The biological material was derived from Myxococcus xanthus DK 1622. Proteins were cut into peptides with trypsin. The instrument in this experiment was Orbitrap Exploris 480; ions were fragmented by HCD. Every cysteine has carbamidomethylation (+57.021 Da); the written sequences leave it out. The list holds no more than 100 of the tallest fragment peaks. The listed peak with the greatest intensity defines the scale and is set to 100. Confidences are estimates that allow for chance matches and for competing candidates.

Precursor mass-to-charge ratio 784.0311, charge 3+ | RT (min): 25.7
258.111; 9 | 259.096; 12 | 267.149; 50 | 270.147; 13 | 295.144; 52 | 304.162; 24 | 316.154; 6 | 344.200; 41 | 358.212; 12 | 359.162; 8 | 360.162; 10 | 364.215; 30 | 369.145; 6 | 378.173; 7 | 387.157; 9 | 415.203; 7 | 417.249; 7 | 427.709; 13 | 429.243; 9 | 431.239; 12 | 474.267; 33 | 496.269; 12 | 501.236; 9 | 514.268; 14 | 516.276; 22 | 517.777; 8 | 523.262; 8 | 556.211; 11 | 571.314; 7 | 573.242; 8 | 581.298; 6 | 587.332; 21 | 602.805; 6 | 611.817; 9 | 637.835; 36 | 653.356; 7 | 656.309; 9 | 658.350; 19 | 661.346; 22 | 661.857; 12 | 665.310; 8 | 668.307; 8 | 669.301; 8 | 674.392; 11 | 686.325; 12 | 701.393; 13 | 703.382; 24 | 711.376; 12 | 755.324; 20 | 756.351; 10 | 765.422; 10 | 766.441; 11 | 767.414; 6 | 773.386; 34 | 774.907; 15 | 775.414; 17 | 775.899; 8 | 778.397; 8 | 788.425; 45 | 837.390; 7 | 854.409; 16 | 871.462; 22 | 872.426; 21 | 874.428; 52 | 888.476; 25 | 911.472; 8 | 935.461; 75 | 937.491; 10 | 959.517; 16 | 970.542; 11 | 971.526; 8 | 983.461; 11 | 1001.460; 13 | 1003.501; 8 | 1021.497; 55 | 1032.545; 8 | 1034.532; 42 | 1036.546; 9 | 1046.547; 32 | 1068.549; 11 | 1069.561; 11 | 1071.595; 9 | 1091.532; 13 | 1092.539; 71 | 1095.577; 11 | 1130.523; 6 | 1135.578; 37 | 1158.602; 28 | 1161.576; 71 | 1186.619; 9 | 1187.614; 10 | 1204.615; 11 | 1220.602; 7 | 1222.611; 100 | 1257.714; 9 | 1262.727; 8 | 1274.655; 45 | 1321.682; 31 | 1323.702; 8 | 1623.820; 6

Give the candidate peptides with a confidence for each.
QQSGGDLSVEEQAFTDAASANPK
Est. probability: 0.99
Other possibilities: none in contention

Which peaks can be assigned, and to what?
internal-DAA 258.111, internal-DLS 316.154, y3 358.212, internal-TDAA 359.162, y4 429.243, y5 516.276, b6-NH3 556.211, y7 658.350, b7-H2O 668.307, b7-NH3 669.301, b7 686.325, b8-H2O 755.324, y8-NH3 756.351, y8 773.386, b9-H2O 854.409, b9 872.426, y9 874.428, b10-H2O 983.461, b10 1001.460, y10-H2O 1003.501, y10 1021.497, y11 1092.539, b11 1130.523, y12 1220.602

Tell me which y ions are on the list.
y3, y4, y5, y7, y8, y9, y10, y11 and y12.

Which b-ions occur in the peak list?
b7, b9, b10 and b11.